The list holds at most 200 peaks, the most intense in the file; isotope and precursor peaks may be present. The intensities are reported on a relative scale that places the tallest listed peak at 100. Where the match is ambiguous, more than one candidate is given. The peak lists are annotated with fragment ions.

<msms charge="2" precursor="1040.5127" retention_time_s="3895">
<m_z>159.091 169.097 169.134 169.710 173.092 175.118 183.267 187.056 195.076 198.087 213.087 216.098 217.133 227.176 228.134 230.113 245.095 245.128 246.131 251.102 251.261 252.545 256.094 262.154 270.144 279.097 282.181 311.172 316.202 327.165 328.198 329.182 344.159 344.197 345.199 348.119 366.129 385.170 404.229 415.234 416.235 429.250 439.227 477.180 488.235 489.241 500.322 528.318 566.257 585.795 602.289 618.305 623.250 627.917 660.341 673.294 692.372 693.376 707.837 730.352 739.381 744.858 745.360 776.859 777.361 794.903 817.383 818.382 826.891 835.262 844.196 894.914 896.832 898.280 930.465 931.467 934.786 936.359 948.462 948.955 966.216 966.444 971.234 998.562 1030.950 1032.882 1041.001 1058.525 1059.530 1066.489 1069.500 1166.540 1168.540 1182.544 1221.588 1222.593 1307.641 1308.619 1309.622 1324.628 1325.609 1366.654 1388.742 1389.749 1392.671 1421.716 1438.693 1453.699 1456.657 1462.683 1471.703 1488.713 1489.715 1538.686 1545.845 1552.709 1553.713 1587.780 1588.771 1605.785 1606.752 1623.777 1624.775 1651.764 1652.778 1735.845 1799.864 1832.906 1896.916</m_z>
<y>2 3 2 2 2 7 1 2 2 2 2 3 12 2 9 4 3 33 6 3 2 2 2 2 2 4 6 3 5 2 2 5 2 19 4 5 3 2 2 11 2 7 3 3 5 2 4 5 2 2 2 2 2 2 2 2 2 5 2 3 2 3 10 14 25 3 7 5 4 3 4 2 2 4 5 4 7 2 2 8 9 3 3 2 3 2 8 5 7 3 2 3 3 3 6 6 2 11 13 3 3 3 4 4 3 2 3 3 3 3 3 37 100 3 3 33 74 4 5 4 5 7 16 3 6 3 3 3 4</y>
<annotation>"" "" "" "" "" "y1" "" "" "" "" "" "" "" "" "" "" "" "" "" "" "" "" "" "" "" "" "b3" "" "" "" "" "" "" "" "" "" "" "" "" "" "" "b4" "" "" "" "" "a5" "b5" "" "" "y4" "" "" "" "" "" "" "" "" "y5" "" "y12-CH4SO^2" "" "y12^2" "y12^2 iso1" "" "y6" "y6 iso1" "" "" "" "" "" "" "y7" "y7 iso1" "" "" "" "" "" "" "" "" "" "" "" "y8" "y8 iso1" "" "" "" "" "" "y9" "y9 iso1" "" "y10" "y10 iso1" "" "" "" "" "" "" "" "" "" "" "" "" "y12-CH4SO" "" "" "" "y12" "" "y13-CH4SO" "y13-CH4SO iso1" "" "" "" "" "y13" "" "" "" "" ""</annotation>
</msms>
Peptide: ALPFVPM[Oxidation]SYQLSQTYYR
Est. probability: 99%
PTMs: oxidation on M7
Elemental formula: C97H142N22O27S
Calculated mass: 2079.0135 Da
Cleavages seen: 11 of 16
Protein's organism: Homo sapiens
Stretches of unproven order: A1-P3, P6-M7, T14-Y16

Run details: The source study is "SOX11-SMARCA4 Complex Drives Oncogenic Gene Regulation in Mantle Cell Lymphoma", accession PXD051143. Sample organism: Homo sapiens. The sample: strain: JVM2; material: nuclear protein extract; genotype: BioID2-SOX11 fusion; treatment: doxycycline 0.1 ug/mL and biotin 50 uM; time: 24 h; extract: streptavidin pull-down of biotinylated proteins. Protease: trypsin. Peptides were fragmented with HCD and the spectra were recorded on Orbitrap Fusion Lumos.